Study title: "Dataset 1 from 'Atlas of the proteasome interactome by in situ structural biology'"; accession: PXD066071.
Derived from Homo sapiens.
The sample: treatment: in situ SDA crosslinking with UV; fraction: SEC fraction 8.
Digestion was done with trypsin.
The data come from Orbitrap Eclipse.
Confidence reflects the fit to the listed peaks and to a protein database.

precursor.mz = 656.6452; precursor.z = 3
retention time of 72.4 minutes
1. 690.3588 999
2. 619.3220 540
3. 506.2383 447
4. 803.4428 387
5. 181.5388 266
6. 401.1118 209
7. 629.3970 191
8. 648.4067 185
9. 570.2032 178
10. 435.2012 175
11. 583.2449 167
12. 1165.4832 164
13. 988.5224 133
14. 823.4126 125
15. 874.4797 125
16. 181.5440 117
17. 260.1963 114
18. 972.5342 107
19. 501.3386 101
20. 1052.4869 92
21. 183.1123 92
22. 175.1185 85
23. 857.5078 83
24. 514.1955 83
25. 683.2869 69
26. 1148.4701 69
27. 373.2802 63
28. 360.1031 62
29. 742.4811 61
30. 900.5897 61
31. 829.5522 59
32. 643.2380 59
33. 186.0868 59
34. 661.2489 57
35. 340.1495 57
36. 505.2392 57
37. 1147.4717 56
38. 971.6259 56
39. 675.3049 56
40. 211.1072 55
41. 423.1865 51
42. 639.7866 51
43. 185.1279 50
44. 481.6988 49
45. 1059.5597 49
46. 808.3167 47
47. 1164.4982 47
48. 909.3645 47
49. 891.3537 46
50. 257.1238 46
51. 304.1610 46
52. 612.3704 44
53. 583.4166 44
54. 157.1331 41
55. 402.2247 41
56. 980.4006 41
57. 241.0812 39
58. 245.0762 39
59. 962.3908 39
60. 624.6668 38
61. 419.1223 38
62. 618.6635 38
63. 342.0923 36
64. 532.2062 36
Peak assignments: 175.1185 -> y1; 304.1610 -> y2; 435.2012 -> y3; 506.2383 -> y4; 619.3220 -> y5; 690.3588 -> y6; 803.4428 -> y7; 402.2247 -> y7(2+); 874.4797 -> y8; 988.5224 -> y9; 1059.5597 -> y10; 419.1223 -> b3; 532.2062 -> b4; 661.2489 -> b5; 808.3167 -> b6; 909.3645 -> b7; 980.4006 -> b8; 1165.4832 -> b10; 241.0812 -> b2-18; 401.1118 -> b3-18; 514.1955 -> b4-18; 643.2380 -> b5-18; 891.3537 -> b7-18; 962.3908 -> b8-18; 1147.4717 -> b10-18; 157.1331 -> internal AL-28; 185.1279 -> internal AL; 186.0868 -> internal AN; 257.1238 -> internal ANA; 1148.4701 -> b10-18 iso1
Peptide: EEC(cam)LQ(deam)FTANALALAMER
ID confidence: 0.99
Runners-up: nothing close
Modified residues: carbamidomethylation on C3 and deamidation on Q5 | Mass error: +0.5 ppm | Share of listed intensity explained: 59% | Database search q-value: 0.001 | Protein match: Proteasome subunit beta type-6 (PSMB6, P28072) | Protein positions: 184-200 | Precursor neutral mass: 1966.914 Da